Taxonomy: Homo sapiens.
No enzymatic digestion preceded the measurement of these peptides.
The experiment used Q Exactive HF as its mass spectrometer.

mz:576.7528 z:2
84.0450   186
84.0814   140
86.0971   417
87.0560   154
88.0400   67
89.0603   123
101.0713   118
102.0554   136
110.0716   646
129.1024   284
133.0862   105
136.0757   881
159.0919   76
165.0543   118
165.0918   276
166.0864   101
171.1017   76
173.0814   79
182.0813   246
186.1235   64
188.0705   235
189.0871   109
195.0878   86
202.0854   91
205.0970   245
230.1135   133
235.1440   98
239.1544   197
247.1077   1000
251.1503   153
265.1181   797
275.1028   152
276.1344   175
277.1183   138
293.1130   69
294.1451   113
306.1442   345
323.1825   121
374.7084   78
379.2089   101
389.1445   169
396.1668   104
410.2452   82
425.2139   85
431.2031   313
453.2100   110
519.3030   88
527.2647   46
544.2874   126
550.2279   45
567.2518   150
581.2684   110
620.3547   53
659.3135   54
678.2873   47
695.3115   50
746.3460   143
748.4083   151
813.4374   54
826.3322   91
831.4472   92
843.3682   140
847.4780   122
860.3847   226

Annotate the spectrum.
immonium E-H2O at 84.0450, immonium L/I at 86.0971, immonium N at 87.0560, immonium D at 88.0400, immonium Q at 101.0713, a1 at 102.0554, immonium H at 110.0716, immonium Y at 136.0757, y1 at 166.0864, internal LH at 251.1503, a2 at 265.1181, b2-H2O at 275.1028, y2-H2O at 276.1344, y2-NH3 at 277.1183, b2 at 293.1130, y2 at 294.1451, internal LHQ at 379.2089, b3-H2O at 389.1445, y3 at 431.2031, internal SDLH at 453.2100, y4-NH3 at 527.2647, y4 at 544.2874, y5 at 659.3135, y6 at 746.3460, y7-NH3 at 843.3682, y7 at 860.3847

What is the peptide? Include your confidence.
EYNSDLHQF
Estimated confidence: 99%
Probable co-eluting peptide: HGKPVTQVTW (2+), giving b2 at 195.0878, y1 at 205.0970, y2 at 306.1442, b3 at 323.1825, b5 at 519.3030, b6 at 620.3547, b7 at 748.4083, b8 at 847.4780